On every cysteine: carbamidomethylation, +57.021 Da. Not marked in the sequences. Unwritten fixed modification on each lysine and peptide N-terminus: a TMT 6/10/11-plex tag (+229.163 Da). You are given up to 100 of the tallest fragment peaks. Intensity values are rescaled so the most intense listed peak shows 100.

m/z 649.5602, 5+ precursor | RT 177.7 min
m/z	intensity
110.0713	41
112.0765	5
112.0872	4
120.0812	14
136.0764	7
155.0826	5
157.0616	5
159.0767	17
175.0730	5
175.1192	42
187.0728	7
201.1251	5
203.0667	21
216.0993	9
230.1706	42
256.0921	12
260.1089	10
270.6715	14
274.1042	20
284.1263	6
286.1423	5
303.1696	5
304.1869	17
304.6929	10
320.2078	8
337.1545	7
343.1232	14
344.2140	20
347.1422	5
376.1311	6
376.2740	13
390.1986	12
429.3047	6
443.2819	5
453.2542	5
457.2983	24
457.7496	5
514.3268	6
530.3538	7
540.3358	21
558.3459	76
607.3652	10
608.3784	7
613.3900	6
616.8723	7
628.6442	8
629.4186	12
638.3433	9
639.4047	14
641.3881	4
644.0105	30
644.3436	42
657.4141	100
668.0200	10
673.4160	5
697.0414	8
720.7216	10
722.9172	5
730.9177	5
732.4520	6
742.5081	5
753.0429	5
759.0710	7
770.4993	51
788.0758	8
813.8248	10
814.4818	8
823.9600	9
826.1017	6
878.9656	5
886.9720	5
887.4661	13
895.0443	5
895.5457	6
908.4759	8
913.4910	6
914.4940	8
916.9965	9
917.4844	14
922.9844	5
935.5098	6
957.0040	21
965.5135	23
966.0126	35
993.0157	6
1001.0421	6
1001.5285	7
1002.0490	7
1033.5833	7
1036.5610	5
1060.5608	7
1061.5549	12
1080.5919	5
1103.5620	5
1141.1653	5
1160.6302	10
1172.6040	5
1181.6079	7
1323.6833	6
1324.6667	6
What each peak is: 110.07 = Imm-H, 112.09 = Imm-R-NH3, 136.08 = Imm-Y, 155.08 = int(PG), 159.08 = int(AS), 175.07 = int(SD-CO), 175.12 = y1, 187.07 = int(DA), 201.13 = int(TV), 203.07 = int(SD), 230.17 = cleaved tag, 256.09 = int(SDA-H2O), 274.10 = int(SDA), 284.13 = int(PGE), 304.19 = y4++, 344.21 = b1, 429.30 = a2, 457.30 = b2, 530.35 = a3, 540.34 = b3-H2O, 558.35 = b3, 607.37 = y4, 629.42 = a4, 639.40 = b4-H2O, 644.01 = y14+++, 644.34 = y14+++ 13C, 657.41 = b4, 730.92 = y9++, 742.51 = a5, 770.50 = b5, 823.96 = y11++, 908.48 = y13-NH3++, 957.00 = y14-NH3++, 965.51 = y14++, 966.01 = y14++ 13C
Best hit: NLTVILSDASAPGEGEHKIMDYIRR, confident, 99%
PTMs: only the fixed ones | Monoisotopic mass: 3242.7487 Da | Mass error: +4.9 ppm | Intensity explained: 62% | Bonds covered: 10 of 24 | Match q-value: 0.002 | Protein's organism: Mus musculus | Measured neutral mass: 3242.765 Da

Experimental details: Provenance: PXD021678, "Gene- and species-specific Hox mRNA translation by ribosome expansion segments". The sample derives from Mus musculus. The protein sample was treated with trypsin for digestion. Which instrument and fragmentation? LTQ Orbitrap Elite and HCD.